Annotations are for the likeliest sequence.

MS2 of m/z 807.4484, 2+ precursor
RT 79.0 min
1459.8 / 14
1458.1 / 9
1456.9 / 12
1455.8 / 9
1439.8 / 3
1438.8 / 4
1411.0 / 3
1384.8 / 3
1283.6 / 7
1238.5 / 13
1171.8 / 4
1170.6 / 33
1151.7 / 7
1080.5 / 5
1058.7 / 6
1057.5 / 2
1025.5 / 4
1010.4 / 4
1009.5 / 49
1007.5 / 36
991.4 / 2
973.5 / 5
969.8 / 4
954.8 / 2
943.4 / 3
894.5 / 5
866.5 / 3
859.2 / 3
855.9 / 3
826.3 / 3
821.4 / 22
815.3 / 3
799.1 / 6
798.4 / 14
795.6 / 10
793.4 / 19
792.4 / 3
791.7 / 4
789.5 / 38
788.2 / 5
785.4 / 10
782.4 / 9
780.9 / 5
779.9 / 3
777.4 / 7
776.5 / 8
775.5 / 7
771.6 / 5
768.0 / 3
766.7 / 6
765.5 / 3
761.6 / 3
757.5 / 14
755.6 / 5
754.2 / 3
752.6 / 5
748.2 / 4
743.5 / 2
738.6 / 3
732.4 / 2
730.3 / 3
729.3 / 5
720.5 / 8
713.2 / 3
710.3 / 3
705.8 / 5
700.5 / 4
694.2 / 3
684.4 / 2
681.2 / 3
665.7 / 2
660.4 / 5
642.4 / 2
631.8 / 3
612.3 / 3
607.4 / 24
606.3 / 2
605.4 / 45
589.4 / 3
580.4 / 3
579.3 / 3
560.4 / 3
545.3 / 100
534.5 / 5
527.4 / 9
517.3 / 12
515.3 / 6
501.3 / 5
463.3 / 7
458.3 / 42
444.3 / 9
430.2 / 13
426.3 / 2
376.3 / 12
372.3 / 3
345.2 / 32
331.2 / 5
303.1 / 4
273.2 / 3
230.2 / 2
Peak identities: b6 at 1009.5, y4 at 605.4, y7 at 1007.5, y8 at 1170.6, b3 at 607.4, y6 at 821.4, b4 at 793.4, prec-H2O 2+ at 798.4, b9 at 1238.5, y3-NH3 at 517.3, y1 at 376.3, b2 at 444.3, y5 at 720.5, y9 at 1283.6, b4-H2O at 775.5, y2 at 463.3, b5 at 894.5, b7 at 1080.5, b1 at 331.2, b6 13C at 1010.4, a3 at 579.3, a4 at 765.5, b3-H2O at 589.4, a5 at 866.5, b2-H2O at 426.3, y4 13C at 606.3
Top candidate: [+229.1629]-TIYWTDAASK[+229.1629] [secure, 99%]
Mods: a TMT 6/10/11-plex tag on the N-terminus and a TMT 6/10/11-plex tag on K10; Monoisotopic mass: 1612.8867 Da; Cleavages seen: 9 of 9; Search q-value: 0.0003; Residues whose order the peaks leave open: none

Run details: Organism of origin: Homo sapiens. Sample details: fraction: 17. Protein cleavage by trypsin. Instrument and fragmentation method: Orbitrap Fusion Lumos, CID. Low-resolution MS/MS; allow 0.5 m/z on fragment masses.